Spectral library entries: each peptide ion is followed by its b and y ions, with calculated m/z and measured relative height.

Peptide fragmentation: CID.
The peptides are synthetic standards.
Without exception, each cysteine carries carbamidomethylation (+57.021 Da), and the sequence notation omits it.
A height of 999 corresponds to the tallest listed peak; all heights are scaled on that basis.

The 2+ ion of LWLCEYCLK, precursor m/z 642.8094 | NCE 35
260.197	10	y2
300.171	400	b2
413.255	90	b3
420.228	80	y3
493.228	70	y7++
573.285	40	b4
583.291	100	y4
586.267	140	y8++
702.328	40	b5
712.333	130	y5
865.391	50	b6
872.364	519	y6
985.448	999	y7
1025.422	30	b7
1138.506	70	b8
1171.527	20	y8

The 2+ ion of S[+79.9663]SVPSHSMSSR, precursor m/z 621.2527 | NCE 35
349.183	30	y3
352.661	60	y6++
354.106	180	b3
396.177	10	y7++
444.703	999	y8++
480.223	40	y4
494.237	100	y9++
534.197	20	b10++
538.191	170	b5
567.255	110	y5
675.250	30	b6
704.314	50	y6
791.346	30	y7
888.399	729	y8
893.322	10	b8

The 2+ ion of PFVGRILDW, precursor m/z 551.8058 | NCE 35
205.097	120	y1
245.128	440	b2
320.124	280	y2
335.705	20	b6++
344.197	130	b3
392.247	60	b7++
401.218	20	b4
433.208	20	y3
449.761	889	b8++
503.279	20	y8++
557.319	30	b5
670.404	110	b6
702.393	30	y5
759.415	519	y6
783.488	450	b7
858.483	999	y7
898.515	330	b8
1005.552	160	y8

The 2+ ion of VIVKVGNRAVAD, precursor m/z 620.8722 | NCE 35
205.082	20	y2
213.160	230	b2
298.710	20	b6++
304.150	10	y3
312.228	130	b3
351.680	10	y7++
375.187	20	y4
401.214	10	y8++
433.782	90	b8++
440.323	130	b4
465.262	300	y9++
469.301	190	b9++
514.796	929	y10++
518.835	529	b10++
531.289	70	y5
539.392	350	b5
554.353	260	b11++
571.338	140	y11++
596.413	80	b6
645.331	90	y6
702.353	999	y7
710.456	30	b7
801.421	999	y8
866.557	60	b8
929.516	320	y9
937.594	70	b9
1028.585	210	y10
1036.663	60	b10

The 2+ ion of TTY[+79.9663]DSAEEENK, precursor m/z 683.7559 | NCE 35
203.103	60	b2
261.156	130	y2
390.198	110	y3
446.132	100	b3
519.241	410	y4
561.159	240	b4
582.708	60	y9++
633.232	330	y10++
648.191	500	b5
719.228	370	b6
806.353	420	y7
848.271	130	b7
921.380	470	y8
977.314	90	b8
1106.356	90	b9
1164.409	999	y9
1220.399	50	b10
1265.457	20	y10